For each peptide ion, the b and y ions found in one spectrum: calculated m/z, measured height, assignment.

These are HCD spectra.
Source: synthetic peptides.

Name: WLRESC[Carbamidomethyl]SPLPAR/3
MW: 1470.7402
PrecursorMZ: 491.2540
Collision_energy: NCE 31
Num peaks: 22
172.108 6 y3^2
175.119 15 y1
246.156 3 y2
277.176 16 y5^2
300.171 2 b2
320.692 3 y6^2
336.677 3 b5^2
343.209 94 y3
400.708 2 y7^2
416.692 2 b6^2
456.293 17 y4
460.208 3 b7^2
508.735 2 b8^2
553.346 100 y5
585.314 2 b4
586.796 14 y10^2
640.378 16 y6
643.338 24 y11^2
672.346 7 b5
800.408 1 y7
832.377 7 b6
919.409 17 b7

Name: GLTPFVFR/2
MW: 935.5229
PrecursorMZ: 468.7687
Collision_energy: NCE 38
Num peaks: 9
171.113 41 b2
175.119 26 y1
272.160 8 b3
322.187 17 y2
333.192 21 y5^2
421.256 44 y3
568.324 84 y4
665.377 100 y5
766.425 11 y6

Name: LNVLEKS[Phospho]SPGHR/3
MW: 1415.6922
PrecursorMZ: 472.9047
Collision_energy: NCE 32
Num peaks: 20
156.593 2 y2^2
175.119 29 y1
228.134 100 b2
233.630 18 y4^2
277.146 4 y5^2
312.178 5 y2
327.203 25 b3
369.199 24 y3
424.692 9 y7^2
466.252 59 y4
489.214 6 y8^2
545.756 23 y9^2
553.284 41 y5
569.329 2 b5
595.290 29 y10^2
652.311 13 y11^2
720.282 9 y6
848.377 3 y7
977.420 1 y8
1090.504 2 y9

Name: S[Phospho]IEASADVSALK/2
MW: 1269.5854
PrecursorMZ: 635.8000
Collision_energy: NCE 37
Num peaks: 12
147.113 45 y1
260.197 46 y2
281.090 17 b2
331.234 31 y3
410.132 9 b3
418.266 71 y4
517.334 51 y5
632.361 47 y6
703.398 35 y7
790.430 100 y8
861.468 93 y9
990.510 59 y10

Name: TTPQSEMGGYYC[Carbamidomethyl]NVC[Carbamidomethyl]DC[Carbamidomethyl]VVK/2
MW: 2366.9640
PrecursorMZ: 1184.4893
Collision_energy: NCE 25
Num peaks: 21
246.181 1 y2
428.214 1 b4
505.280 1 y4
620.307 1 y5
644.289 1 b6
775.329 2 b7
780.338 4 y6
832.351 1 b8
879.406 1 y7
889.372 1 b9
993.449 3 y8
1052.435 2 b10
1083.442 100 y18^2
1133.965 2 y19^2
1153.480 8 y9
1215.499 2 b11
1316.543 7 y10
1479.607 2 y11
1536.628 2 y12
1593.649 5 y13
1724.690 3 y14

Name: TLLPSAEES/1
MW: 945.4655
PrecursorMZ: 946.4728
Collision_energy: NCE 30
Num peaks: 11
215.139 21 b2
235.092 5 y2
328.223 6 b3
364.135 4 y3
425.276 3 b4
435.172 4 y4
522.204 3 y5
583.345 3 b6
619.257 100 y6
732.341 17 y7
841.430 3 b8

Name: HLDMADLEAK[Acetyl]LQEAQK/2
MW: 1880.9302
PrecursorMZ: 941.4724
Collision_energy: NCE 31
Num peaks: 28
147.113 7 y1
251.150 100 b2
275.171 7 y2
346.208 21 y3
366.177 34 b3
475.251 21 y4
497.218 26 b4
568.255 20 b5
583.779 9 b10^2
603.310 24 y5
683.282 36 b6
716.394 34 y6
796.366 17 b7
886.499 18 y7
925.408 24 b8
957.536 19 y8
996.445 22 b9
1086.579 19 y9
1166.551 39 b10
1199.663 25 y10
1279.635 17 b11
1314.690 22 y11
1385.727 19 y12
1407.694 6 b12
1516.768 9 y13
1536.736 5 b13
1631.795 45 y14
1744.879 5 y15

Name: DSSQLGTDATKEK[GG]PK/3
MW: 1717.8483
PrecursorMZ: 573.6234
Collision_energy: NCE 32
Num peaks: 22
147.113 3 y1
203.066 18 b2
244.166 21 y2
418.157 5 b4
422.748 3 y6^2
458.267 10 y7^2
486.303 10 y3
515.780 9 y8^2
531.241 3 b5
566.304 12 y9^2
594.815 100 y10^2
615.346 12 y4
651.357 78 y11^2
715.386 8 y12^2
743.441 12 y5
758.902 26 y13^2
844.489 14 y6
915.526 10 y7
1030.553 9 y8
1131.600 4 y9
1188.622 9 y10
1301.706 3 y11

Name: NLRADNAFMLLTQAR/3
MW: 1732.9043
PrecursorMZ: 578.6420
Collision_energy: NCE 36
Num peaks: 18
175.119 24 y1
228.134 3 b2
246.156 9 y2
342.675 4 b6^2
374.215 18 y3
378.193 8 b7^2
384.235 3 b3
475.262 88 y4
570.299 22 b5
588.346 100 y5
684.342 33 b6
701.430 83 y6
755.379 89 b7
832.471 57 y7
902.448 69 b8
979.539 9 y8
1033.488 39 b9
1146.572 8 b10